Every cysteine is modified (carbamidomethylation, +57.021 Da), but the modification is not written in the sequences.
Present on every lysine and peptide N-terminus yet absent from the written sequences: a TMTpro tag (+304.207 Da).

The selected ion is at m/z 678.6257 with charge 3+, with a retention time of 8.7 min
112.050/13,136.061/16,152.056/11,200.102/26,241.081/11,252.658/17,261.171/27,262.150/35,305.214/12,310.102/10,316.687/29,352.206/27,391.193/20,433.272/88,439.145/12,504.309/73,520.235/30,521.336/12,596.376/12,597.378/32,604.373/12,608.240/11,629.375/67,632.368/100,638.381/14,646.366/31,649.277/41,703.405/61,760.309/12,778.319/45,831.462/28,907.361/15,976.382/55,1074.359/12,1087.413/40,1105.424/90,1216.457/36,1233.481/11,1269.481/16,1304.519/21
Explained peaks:
262.150,y2 +SR
391.193,y3 +E
520.235,y4 +E
649.277,y5 +E
778.319,y6 +E
907.361,y7 +E
1074.359,y8 +S[+79.9663]
433.272,b1 +Q
504.309,b2 +A
632.368,b3 +Q
703.405,b4 +A
831.462,b5 +Q
760.309,y6-H2O
976.382,y8-H3PO4
1105.424,y9-H3PO4
1233.481,y10-H3PO4
1304.519,y11-H3PO4
604.373,a3
200.102,int. AQ
305.214,tag ion
Proposed sequence: QAQAQES[+79.9663]EEEEESR (prob. 99%)
Precursor error: +0.3 ppm
Cleavages seen: 12 of 13
Source protein: DnaJ homolog subfamily C member 17 (DNAJC17, Q9NVM6)
Residues: 106-119
Measured neutral mass: 2032.855 Da
Residues the ladder does not order: S13-R14

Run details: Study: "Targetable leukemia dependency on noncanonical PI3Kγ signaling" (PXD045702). In terms of species, the sample is from Homo sapiens. Recorded for this sample: extract: phosphopeptide enrichment (Fe-NTA). Digestion: trypsin. Instrument and fragmentation method: Orbitrap Fusion Lumos, HCD.